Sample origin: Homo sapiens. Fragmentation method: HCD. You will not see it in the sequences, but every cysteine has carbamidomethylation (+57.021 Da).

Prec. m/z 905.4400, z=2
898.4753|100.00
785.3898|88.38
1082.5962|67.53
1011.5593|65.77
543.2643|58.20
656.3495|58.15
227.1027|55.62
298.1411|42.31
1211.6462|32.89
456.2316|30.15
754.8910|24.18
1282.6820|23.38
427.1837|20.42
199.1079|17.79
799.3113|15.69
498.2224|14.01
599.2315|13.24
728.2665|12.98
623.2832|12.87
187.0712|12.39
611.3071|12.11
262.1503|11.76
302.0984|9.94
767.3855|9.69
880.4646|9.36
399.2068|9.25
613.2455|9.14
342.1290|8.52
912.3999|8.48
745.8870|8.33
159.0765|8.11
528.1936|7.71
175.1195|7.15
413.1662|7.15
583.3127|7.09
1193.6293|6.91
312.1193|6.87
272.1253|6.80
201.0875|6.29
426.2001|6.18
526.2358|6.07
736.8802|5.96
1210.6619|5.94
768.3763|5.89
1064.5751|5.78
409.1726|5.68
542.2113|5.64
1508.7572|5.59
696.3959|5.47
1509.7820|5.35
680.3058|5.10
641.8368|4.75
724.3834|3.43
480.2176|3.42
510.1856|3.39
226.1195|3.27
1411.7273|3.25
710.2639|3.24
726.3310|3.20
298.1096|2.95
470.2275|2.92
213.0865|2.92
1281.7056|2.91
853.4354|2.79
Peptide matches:
* DADPEAQ[Deamidated]ALLEISGHSR (90%)
Formula: C75H120N22O30
Theoretical neutral mass: 1808.8541 Da
Error: +6.3 ppm
Share of listed intensity explained: 89%
Backbone bonds with an ion: 15 of 16
From protein: MTOR-associated protein MEAK7 (MEAK7, Q6P9B6)
Position in protein: 428-444
Protein's organism: Homo sapiens
Order not shown by the fragments: D1-A2
Annotated peaks:
mz,ion
159.08,a2
175.12,y1
187.07,b2
199.11,int PE-CO
201.09,int EA
213.09,int DP
227.10,int PE
262.15,y2
272.13,int AQ[Deamidated]A
298.14,int PEA
302.10,b3
342.13,int DPE
399.21,y3
413.17,int ADPE
427.18,int PEAQ[Deamidated]
456.23,y4
498.22,int PEAQ[Deamidated]A
510.19,b5-H2O
526.24,y5-NH3
528.19,b5
543.26,y5
599.23,b6
611.31,int PEAQ[Deamidated]AL
641.84,y12++
656.35,y6
710.26,b7-H2O
728.27,b7
745.89,y14-H2O++
754.89,y14++
767.39,y7-H2O
785.39,y7
799.31,b8
880.46,y8-H2O
898.48,y8
912.40,b9
1011.56,y9
1064.58,y10-H2O
1082.60,y10
1193.63,y11-H2O
1211.65,y11
1282.68,y12
1411.73,y13
1508.76,y14